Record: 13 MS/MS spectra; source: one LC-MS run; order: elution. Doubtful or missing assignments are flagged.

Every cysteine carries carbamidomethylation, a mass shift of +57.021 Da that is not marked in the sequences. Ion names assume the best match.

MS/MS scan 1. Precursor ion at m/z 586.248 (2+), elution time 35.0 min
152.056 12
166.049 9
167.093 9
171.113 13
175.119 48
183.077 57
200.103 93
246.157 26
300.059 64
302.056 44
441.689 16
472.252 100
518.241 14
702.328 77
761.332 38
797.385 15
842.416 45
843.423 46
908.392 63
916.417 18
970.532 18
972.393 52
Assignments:
972.393 y8
200.103 b2 +AQ
518.241 y5-CH4SO
908.392 y8-CH4SO
183.077 b2-NH3
First choice: AQFENCM(ox)GAK
Probability: 60%
Runners-up: something else - 40%

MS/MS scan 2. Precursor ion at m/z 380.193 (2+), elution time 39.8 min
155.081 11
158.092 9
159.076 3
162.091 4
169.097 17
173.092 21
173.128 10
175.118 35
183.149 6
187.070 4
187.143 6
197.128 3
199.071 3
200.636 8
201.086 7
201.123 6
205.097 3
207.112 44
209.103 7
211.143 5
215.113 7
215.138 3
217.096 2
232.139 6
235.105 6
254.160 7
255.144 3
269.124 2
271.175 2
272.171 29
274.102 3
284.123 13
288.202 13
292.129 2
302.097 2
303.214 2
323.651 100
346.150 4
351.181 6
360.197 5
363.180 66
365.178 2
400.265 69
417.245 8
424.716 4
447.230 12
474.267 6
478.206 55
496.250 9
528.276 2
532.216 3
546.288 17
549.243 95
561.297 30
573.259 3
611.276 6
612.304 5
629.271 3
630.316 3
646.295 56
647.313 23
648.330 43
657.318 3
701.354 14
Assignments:
175.118 y1 +R
232.139 y2 +G
363.180 y3 +M
478.206 y4 +D
549.243 y5 +A
646.295 y6 +P
323.651 y6++
211.143 b2 +IP
158.092 y1-NH3
215.113 y2-NH3
346.150 y3-NH3
532.216 y5-NH3
629.271 y6-NH3
183.149 a2
159.076 int. AD-CO
169.097 int. PA
187.070 int. AD
284.123 int. PAD
First choice: IPADMGR
Probability: 99%
Share of listed intensity explained: 50%
Protein: Oxidoreductase, zinc-binding dehydrogenase family (SPOA0430, Q5LKF1)
Residues: 149-155

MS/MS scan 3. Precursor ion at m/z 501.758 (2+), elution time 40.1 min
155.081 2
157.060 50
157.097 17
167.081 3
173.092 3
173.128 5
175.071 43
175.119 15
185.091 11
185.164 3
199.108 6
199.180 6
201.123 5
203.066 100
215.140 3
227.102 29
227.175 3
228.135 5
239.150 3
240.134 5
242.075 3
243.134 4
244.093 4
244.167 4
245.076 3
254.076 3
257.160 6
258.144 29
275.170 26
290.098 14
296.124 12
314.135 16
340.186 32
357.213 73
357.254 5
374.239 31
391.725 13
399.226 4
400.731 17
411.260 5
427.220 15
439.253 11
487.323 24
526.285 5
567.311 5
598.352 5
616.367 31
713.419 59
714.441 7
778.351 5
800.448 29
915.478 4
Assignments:
275.170 y2 +QK
374.239 y3 +V
487.323 y4 +I
244.167 y4++
616.367 y5 +E
713.419 y6 +P
357.213 y6++
800.448 y7 +S
400.731 y7++
915.478 y8 +D
203.066 b2 +SD
290.098 b3 +S
257.160 y2-H2O
258.144 y2-NH3
598.352 y5-H2O
391.725 y7-H2O++
175.071 a2
157.097 int. SP-CO
167.081 int. SP-H2O
185.091 int. SP
199.108 int. PE-CO
215.140 int. EI-CO
227.102 int. PE
228.135 int. VQ
243.134 int. EI
296.124 int. SPE-H2O
314.135 int. SPE
340.186 int. PEI
427.220 int. SPEI
439.253 int. PEIV
567.311 int. PEIVQ
First choice: SDSPEIVQK
Probability: 99%
Share of listed intensity explained: 83%
Protein: Iron-binding zinc finger CDGSH type domain-containing protein (SPO0943, Q5LUV9)
Residues: 2-10

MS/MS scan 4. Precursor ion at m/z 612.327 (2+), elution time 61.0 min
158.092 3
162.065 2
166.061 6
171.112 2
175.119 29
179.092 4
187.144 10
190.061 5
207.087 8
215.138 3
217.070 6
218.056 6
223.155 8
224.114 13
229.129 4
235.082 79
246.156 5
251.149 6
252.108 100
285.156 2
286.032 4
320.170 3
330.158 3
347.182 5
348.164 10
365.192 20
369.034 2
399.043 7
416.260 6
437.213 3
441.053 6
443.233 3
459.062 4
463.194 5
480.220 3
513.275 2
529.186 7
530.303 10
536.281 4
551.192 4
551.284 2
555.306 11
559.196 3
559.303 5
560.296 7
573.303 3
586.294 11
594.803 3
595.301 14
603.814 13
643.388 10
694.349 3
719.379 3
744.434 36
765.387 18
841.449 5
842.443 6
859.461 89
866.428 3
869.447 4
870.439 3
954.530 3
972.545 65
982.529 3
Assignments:
175.119 y1 +R
246.156 y2 +A
416.260 y4 +GL
530.303 y5 +N
643.388 y6 +L
744.434 y7 +T
859.461 y8 +D
972.545 y9 +I
555.306 y10++ +H
252.108 b2 +NH
365.192 b3 +I
480.220 b4 +D
694.349 b6 +TL
158.092 y1-NH3
229.129 y2-NH3
513.275 y5-NH3
841.449 y8-H2O
954.530 y9-H2O
235.082 b2-NH3
347.182 b3-H2O
348.164 b3-NH3
463.194 b4-NH3
224.114 a2
603.814 parent-NH3++
171.112 int. GL
187.144 int. TL-CO
215.138 int. TL
223.155 int. HI-CO
251.149 int. HI
285.156 int. LNG
First choice: NHIDTLNGLAR
Probability: 99%
Share of listed intensity explained: 76%
Protein: Soluble pyridine nucleotide transhydrogenase (sthA, Q5LLU3)
Residues: 108-118

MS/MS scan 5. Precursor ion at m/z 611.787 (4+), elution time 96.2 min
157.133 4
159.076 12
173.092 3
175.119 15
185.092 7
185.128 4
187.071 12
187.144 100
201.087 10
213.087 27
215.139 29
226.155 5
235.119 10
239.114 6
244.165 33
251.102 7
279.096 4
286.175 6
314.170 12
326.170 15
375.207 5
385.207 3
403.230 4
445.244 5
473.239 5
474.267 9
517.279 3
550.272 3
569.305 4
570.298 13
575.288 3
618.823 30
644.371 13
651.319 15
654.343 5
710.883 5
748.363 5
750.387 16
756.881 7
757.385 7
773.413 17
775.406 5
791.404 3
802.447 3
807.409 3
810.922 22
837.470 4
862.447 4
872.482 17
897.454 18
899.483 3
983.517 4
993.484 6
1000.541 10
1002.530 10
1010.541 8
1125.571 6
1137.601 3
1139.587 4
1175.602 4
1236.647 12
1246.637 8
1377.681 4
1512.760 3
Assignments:
175.119 y1 +R
403.230 y3 +LD
474.267 y4 +A
644.371 y6 +GL
773.413 y7 +E
872.482 y8 +V
1000.541 y9 +Q
1137.601 y10 +H
569.305 y10++
1512.760 y13 +PMF
756.881 y13++
807.409 y14++ +T
187.071 b2 +AD
983.517 y9-NH3
748.363 y13-NH3++
159.076 a2
757.385 y13++ isotope
First choice: ADYDQTHTPMFHQVEGLALDR
Probability: 99%
Share of listed intensity explained: 22%
Protein: Phenylalanine--tRNA ligase alpha subunit (pheS, Q5LMG9)
Residues: 200-220
Looks chimeric with: TLAELAPHEAATLAAMPK/3 at m/z 612.33, with b2 215.139, y2 244.165, b3 286.175, y3 375.207, y5 517.279, y8 802.447, y10 1002.530, y11 1139.587, y12 1236.647

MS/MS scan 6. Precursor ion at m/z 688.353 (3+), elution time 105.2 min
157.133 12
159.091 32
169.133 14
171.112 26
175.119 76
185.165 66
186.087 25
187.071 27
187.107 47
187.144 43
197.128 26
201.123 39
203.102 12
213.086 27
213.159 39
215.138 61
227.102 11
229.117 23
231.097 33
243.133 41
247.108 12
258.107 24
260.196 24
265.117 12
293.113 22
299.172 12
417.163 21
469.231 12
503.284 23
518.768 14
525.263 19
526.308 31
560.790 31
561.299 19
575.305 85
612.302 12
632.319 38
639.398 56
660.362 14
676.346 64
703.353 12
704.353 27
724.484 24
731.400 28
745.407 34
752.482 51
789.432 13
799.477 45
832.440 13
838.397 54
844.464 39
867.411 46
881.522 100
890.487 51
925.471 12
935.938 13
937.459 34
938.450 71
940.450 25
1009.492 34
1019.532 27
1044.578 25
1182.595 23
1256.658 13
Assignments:
503.284 y5
632.319 y6 +E
745.407 y7 +L
844.464 y8 +V
213.159 b2 +IV
201.123 y2-NH3
185.165 a2
First choice: IVSTSQEVEVM(ox)VLEIDGAK
Probability: 90%
Share of listed intensity explained: 14%
Protein: 30S ribosomal protein S1 (rpsA, Q5LVA0)
Residues: 325-343

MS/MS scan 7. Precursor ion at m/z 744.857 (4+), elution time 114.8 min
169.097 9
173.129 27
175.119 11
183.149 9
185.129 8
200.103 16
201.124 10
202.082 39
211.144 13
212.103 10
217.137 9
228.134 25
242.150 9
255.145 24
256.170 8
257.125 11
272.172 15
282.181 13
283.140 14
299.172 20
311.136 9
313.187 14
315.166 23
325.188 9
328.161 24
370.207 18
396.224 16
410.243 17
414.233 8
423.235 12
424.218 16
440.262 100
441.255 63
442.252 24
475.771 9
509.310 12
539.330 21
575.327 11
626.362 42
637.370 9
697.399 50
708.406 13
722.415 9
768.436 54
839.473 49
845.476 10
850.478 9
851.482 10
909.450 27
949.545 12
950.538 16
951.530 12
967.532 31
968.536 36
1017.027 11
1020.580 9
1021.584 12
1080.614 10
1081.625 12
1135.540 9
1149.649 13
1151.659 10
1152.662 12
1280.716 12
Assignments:
175.119 y1 +R
1135.540 y9
909.450 y15++
202.082 b2 +SN
315.166 b3 +I
414.233 b4 +V
396.224 b4-H2O
First choice: SNIVMLDADAEPETILEHCLQSPHTR
Probability: 60%
Runners-up: something else - 40%
Looks chimeric with: AALNAPLAQVQALQAAASVPAPR/3 at m/z 743.42, with y2 272.172, b4 370.207, y4 440.262, y5 539.330, y6 626.362, y7 697.399, b8 722.415, y8 768.436, y9 839.473, b9 850.478, b10 949.545, y10 967.532, y11 1080.614

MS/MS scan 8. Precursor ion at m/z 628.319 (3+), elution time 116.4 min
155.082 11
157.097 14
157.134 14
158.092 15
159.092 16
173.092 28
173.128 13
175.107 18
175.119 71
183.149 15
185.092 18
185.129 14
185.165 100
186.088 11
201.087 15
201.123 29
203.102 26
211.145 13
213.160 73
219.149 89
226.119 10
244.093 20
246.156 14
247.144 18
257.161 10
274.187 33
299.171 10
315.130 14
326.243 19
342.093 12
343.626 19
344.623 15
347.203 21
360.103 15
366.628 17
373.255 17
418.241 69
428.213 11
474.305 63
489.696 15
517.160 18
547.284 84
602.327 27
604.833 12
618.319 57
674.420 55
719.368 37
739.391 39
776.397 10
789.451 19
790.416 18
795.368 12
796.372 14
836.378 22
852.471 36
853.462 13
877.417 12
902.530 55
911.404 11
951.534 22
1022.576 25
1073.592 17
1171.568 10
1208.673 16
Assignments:
175.119 y1 +R
602.327 y5
739.391 y6 +H
852.471 y7 +L
951.534 y8 +V
1022.576 y9 +A
1208.673 y10 +W
604.833 y10++
776.397 y13++ +DDI
203.102 b2 +TT
158.092 y1-NH3
185.092 b2-H2O
175.107 a2
315.130 int. AEN
342.093 int. EDD-H2O
360.103 int. EDD
428.213 int. AENI
159.092 imm W
First choice: TTEDDIWAVLHAENIR
Probability: 90%
Share of listed intensity explained: 24%
Protein: DMSP lyase (dddP, Q5LR33)
Residues: 188-203
Looks chimeric with: VILANEVTALCHGAEAAATAEATAR/4 at m/z 628.32, with b2 213.160, y2 246.156, b3 326.243, y3 347.203, y4 418.241, y5 547.284, y6 618.319, y7 719.368

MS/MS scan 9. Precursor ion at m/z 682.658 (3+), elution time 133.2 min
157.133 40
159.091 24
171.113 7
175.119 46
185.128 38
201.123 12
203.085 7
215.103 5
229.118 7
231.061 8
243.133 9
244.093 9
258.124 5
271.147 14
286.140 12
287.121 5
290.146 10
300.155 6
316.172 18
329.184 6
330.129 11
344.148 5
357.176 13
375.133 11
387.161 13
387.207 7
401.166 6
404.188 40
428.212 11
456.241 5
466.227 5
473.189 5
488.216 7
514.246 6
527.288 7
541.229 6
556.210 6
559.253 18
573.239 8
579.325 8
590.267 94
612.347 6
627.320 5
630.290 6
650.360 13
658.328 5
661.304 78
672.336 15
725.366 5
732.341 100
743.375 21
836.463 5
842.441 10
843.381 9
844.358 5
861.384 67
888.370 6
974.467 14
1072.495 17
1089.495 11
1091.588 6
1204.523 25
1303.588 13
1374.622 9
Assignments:
175.119 y1 +R
290.146 y2 +D
404.188 y3 +N
590.267 y4 +W
661.304 y5 +A
732.341 y6 +A
861.384 y7 +E
974.467 y8 +L
1089.495 y9 +D
1204.523 y10 +D
1303.588 y11 +V
1374.622 y12 +A
185.128 b2 +AL
316.172 b3 +M
387.207 b4 +A
559.253 b6 +GD
672.336 b7 +L
743.375 b8 +A
842.441 b9 +V
1072.495 b11 +DD
387.161 y3-NH3
573.239 y4-NH3
287.121 y4-NH3++
843.381 y7-H2O
844.358 y7-NH3
725.366 b8-H2O
157.133 a2
171.113 int. AV
201.123 int. DL-CO
203.085 int. MA
215.103 int. VD
229.118 int. DL
231.061 int. DD
243.133 int. LE
244.093 int. AGD
258.124 int. AW
286.140 int. GDL
300.155 int. DLA
330.129 int. VDD
357.176 int. AGDL
375.133 int. MAGD
401.166 int. AVDD
473.189 int. DDLE
159.091 imm W
First choice: ALMAGDLAVDDLEAAWNDR
Probability: 99%
Share of listed intensity explained: 87%
Protein: Metal-dependent carboxypeptidase (SPO2053, Q5LRS2)
Residues: 357-375

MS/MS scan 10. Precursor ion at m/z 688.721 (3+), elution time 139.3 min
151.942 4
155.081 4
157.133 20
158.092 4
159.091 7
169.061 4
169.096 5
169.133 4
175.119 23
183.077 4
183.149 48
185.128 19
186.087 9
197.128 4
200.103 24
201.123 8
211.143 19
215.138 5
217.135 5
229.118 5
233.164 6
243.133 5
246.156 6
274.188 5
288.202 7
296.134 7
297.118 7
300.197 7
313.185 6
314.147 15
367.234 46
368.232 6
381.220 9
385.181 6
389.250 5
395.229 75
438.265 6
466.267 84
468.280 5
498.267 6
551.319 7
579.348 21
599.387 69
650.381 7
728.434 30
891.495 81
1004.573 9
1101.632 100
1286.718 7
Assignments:
175.119 y1 +R
288.202 y2 +L
389.250 y3 +T
599.387 y5 +PL
300.197 y5++
728.434 y6 +E
891.495 y7 +Y
1004.573 y8 +I
1101.632 y9 +P
551.319 y9++
1286.718 y11 +GQ
169.061 b2 +(pyro)-QG
395.229 b4 +LL
466.267 b5 +A
579.348 b6 +L
650.381 b7 +A
158.092 y1-NH3
367.234 a4
157.133 int. LA-CO
183.149 int. PI-CO
185.128 int. LA
186.087 int. QG
197.128 int. LT-H2O
200.103 int. AQ
211.143 int. PI
215.138 int. LT
313.185 int. LAQ
314.147 int. QGQ
385.181 int. AQGQ
First choice: (pyro)-QGLLALAQGQPIYEPLTLR
Probability: 99%
Share of listed intensity explained: 87%
Protein: Manganese ABC transporter, permease protein (sitC, Q5LN48)
Residues: 305-323

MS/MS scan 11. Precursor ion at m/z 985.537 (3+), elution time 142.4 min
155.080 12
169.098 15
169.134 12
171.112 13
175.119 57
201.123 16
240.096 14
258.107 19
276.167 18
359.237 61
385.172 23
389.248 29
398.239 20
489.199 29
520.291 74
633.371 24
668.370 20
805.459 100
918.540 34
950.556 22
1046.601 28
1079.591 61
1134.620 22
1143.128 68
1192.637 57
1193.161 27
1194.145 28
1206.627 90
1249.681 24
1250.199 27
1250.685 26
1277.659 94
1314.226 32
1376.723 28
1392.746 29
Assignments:
175.119 y1 +R
276.167 y2 +T
389.248 y3 +L
520.291 y4 +M
633.371 y5 +L
805.459 y7 +TA
918.540 y8 +I
1046.601 y9 +Q
1206.627 y10 +C
1277.659 y11 +A
1376.723 y12 +V
1392.746 y27++
171.112 b2 +IG
950.556 b11-H2O
155.080 int. PG
201.123 int. VT
240.096 int. QE-H2O
258.107 int. QE
First choice: IGAGLVTLGVSPGAQQEVACQITALMLTR
Probability: 90%
Share of listed intensity explained: 56%
Protein: Bifunctional NAD(P)H-hydrate repair enzyme (nnrD, Q5LR39)
Residues: 319-347

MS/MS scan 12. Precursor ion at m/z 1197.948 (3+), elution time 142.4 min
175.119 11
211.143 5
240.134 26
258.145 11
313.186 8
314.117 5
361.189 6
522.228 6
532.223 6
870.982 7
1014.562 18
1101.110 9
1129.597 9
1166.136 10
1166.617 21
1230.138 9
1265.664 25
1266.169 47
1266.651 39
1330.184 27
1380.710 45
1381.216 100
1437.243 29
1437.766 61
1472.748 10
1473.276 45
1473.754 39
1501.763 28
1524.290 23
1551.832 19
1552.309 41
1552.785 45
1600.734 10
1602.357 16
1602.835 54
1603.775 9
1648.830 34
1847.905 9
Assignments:
175.119 y1 +R
870.982 y16++
1101.110 y20++
1230.138 y22++ +EE
1265.664 y23++ +A
1330.184 y24++ +E
1380.710 y25++ +T
1437.243 y26++ +L
1472.748 y27++ +A
1551.832 y29++ +GT
1602.357 y30++ +T
258.145 b3 +LSG
240.134 b3-H2O
1266.169 y23++ isotope
1381.216 y25++ isotope
First choice: LSGMTGTALTEAEEFAEIYGLGVVEVPTNRPIAR
Probability: 90%
Share of listed intensity explained: 42%
Protein: Protein translocase subunit SecA 1 (secA1, Q5LWK0)
Residues: 377-410

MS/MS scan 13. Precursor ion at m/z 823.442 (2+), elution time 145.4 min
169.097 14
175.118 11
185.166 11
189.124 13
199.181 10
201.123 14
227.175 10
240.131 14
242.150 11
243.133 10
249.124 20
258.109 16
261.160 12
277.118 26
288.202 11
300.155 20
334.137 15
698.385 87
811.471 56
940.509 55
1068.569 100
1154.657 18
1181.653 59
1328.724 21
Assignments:
189.124 y2 +GL
698.385 b6
811.471 b7 +I
940.509 b8 +E
1068.569 b9 +Q
1181.653 b10 +L
1328.724 b11 +F
300.155 y3-H2O
242.150 int. QL
243.133 int. LE
249.124 int. FE-CO
258.109 int. EQ
261.160 int. LF
277.118 int. FE
First choice: RLEIADIEQLFEGL
Probability: 99%
Share of listed intensity explained: 80%
Protein: Transcriptional regulator, Crp/Fnr family (SPOA0206, Q5LL23)
Residues: 220-233

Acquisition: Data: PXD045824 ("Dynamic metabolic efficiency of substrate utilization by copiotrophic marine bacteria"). Organisms in this study: Alteromonas macleodii and Ruegeria pomeroyi DSS-3. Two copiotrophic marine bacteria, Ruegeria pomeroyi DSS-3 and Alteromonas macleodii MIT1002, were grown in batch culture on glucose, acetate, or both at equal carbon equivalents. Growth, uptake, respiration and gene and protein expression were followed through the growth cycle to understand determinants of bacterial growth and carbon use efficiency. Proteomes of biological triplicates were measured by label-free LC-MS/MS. The sample: strain: DSS-3; material: cells; medium: acetate. Protease: trypsin. The measurements were made on Orbitrap Fusion.